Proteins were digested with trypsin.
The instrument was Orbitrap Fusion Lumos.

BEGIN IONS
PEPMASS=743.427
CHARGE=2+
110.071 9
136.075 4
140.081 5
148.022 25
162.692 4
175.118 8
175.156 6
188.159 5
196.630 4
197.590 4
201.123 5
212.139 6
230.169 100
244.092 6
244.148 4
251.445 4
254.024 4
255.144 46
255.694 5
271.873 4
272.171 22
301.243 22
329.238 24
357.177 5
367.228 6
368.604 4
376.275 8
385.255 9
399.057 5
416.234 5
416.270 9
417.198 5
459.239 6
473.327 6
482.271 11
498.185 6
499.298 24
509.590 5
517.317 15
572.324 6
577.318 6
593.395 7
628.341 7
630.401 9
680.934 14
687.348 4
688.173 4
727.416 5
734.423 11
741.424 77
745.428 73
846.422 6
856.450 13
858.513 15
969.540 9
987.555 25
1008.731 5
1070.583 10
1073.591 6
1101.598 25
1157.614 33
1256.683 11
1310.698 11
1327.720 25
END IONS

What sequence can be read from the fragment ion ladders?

The neutral mass calculated from the precursor m/z 743.427 and charge 2+ is 1484.839 Da.

y ladder, read from the C-terminal end, beginning with water plus a proton (19.018):
y1 175.118: +156.100 = R
y2 272.171: +97.053 = P
y3 385.255: +113.084 = L/I
y4 499.298: +114.043 = N
y5 628.341: +129.043 = E
y6 741.424: +113.083 = L/I
y7 856.450: +115.026 = D
y8 969.540: +113.090 = L/I
y9 1070.583: +101.043 = T
y10 1157.614: +87.031 = S
Delta (MH+ - last y): 328.23 = V with the terminal +229.16

In the b series, reading runs from the N-terminus and begins at a proton (1.007):
b1 329.238: +328.231 = V with the terminal +229.16
b2 416.270: +87.032 = S
b3 517.317: +101.047 = T
b4 630.401: +113.084 = L/I
b5 745.428: +115.027 = D
b6 858.513: +113.085 = L/I
b7 987.555: +129.042 = E
b8 1101.598: +114.043 = N
Last b ion to whole peptide (MH+, less water): 366.24 = an unresolved gap

So the match is [TMT6plex]-VSTLDLENLPR, and its mass works out to 1484.840 Da. These steps cannot tell L from I.

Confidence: very strong
Annotation:
* 175.118 = y1
* 272.171 = y2
* 385.255 = y3
* 499.298 = y4
* 628.341 = y5
* 741.424 = y6
* 856.450 = y7
* 969.540 = y8
* 1070.583 = y9
* 1157.614 = y10
* 329.238 = b1
* 416.270 = b2
* 517.317 = b3
* 630.401 = b4
* 745.428 = b5
* 858.513 = b6
* 987.555 = b7
* 1101.598 = b8
* 255.144 = y2-NH3
* 482.271 = y4-NH3
* 727.416 = b5-H2O
* 301.243 = a1
* 734.423 = precursor-H2O 2+
* 244.092 = EN internal
* 357.177 = LEN internal
* 417.198 = STLD internal
* 230.169 = cleaved tag